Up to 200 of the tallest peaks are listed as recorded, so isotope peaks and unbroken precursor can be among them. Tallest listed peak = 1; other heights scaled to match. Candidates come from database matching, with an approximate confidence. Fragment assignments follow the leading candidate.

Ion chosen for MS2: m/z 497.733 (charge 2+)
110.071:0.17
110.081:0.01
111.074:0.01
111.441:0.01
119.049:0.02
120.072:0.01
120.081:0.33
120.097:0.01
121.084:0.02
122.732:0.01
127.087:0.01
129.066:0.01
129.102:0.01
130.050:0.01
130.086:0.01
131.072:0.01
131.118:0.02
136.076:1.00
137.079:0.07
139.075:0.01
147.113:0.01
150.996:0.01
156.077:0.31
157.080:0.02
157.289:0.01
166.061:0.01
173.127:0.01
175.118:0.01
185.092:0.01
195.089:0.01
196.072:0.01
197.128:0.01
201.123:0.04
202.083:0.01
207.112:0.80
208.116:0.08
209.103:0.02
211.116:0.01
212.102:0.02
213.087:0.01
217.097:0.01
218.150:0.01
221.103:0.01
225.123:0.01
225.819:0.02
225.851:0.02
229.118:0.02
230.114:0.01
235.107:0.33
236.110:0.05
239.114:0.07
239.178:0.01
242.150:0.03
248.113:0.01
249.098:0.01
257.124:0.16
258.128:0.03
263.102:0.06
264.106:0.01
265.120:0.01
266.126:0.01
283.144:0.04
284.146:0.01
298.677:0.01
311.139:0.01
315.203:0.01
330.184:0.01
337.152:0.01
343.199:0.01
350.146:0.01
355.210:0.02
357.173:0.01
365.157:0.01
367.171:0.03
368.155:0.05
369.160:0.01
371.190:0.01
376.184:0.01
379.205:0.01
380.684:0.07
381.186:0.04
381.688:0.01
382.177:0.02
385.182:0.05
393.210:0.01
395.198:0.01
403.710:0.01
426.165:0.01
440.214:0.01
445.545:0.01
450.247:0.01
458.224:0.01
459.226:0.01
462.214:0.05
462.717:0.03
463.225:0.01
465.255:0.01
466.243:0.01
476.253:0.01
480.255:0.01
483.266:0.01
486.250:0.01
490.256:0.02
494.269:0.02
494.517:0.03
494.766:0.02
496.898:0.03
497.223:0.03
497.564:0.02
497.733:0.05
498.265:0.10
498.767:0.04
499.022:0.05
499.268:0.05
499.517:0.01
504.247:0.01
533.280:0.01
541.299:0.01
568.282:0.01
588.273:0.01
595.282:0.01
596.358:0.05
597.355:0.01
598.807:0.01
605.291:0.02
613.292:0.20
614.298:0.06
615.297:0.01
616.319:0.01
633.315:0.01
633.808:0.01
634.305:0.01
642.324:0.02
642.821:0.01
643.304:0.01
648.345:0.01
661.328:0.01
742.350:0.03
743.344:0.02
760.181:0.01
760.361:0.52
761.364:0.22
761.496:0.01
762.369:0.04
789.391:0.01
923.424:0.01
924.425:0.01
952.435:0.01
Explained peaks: y1 at 156.077; y2 at 257.124; y3 at 385.182; y5 at 613.292; y6 at 760.361; y6^2 at 380.684; y7 at 923.424; y7^2 at 462.214; b2 at 235.107; b3 at 382.177; y2-18 at 239.114; y3-18 at 367.171; y3-17 at 368.155; y4-18 at 480.255; y5-18 at 595.282; y6-18 at 742.350; b2-18 at 217.097; a2 at 207.112; parent^2 at 497.733; internal-DL-28 at 201.123; internal-QT-18 at 212.102; internal-DL at 229.118; internal-QT at 230.114; internal-LQ at 242.150; internal-FD at 263.102; internal-YF-28 at 283.144; internal-YF at 311.139; internal-LQT at 343.199; internal-DLQ at 357.173; internal-FDL at 376.184; internal-YFD at 426.165; internal-DLQT at 458.224; internal-FDLQ at 504.247; imm H at 110.071; imm F at 120.081; imm Y at 136.076; imm H iso1 at 111.074; imm F iso1 at 121.084; imm Y iso1 at 137.079; y1 iso1 at 157.080; a2 iso1 at 208.116; b2 iso1 at 236.110; y2 iso1 at 258.128; internal-FD iso1 at 264.106; internal-YF-28 iso1 at 284.146; y3-17 iso1 at 369.160; y6^2 iso1 at 381.186; y6^2 iso2 at 381.688; y7^2 iso1 at 462.717; y5 iso1 at 614.298; y5 iso2 at 615.297; y6 iso1 at 761.364; y6 iso2 at 762.369; y7 iso1 at 924.425
Putative peptide: AYFDLQTH
Probability: 0.99
Share of listed intensity explained: 81%
Cleavages seen: 6 of 7
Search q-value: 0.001
Protein: PHD finger protein 10 (PHF10, Q8WUB8)
Precursor neutral mass: 993.451 Da
Peptide ends: one end was not made by the enzyme

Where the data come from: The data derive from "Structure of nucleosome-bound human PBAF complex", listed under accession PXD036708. The biological source of the sample is Homo sapiens. Experimental condition: strain: Expi293F; material: purified recombinant PBAF complex bound to acetylated nucleosome; treatment: DSS cross-linking with ADP-BeF3. The proteins were cleaved with trypsin. Acquired on Q Exactive with HCD.